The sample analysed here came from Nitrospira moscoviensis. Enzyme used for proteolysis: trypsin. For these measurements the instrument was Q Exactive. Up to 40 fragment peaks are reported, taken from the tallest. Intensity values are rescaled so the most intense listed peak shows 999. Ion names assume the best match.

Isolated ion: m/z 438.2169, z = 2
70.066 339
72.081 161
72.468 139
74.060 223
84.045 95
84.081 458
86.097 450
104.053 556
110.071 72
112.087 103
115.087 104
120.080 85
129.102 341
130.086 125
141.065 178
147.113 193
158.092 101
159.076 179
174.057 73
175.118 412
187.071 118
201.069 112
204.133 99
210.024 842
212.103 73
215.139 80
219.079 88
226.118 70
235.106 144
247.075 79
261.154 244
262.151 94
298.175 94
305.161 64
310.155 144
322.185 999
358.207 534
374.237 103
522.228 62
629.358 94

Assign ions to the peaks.
147.113: y1, 204.133: y2, 261.154: y3, 358.207: y4, 629.358: y7, 247.075: b2, 129.102: y1-H2O, 130.086: y1-NH3, 219.079: a2, 212.103: int. PGG, 70.066: P immonium, 84.081: K-NH3 immonium, 86.097: L/I immonium, 104.053: M immonium

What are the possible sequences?
MDSALPGGK, 99%

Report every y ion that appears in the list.
y1, y2, y3, y4 and y7.

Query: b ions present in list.
b2.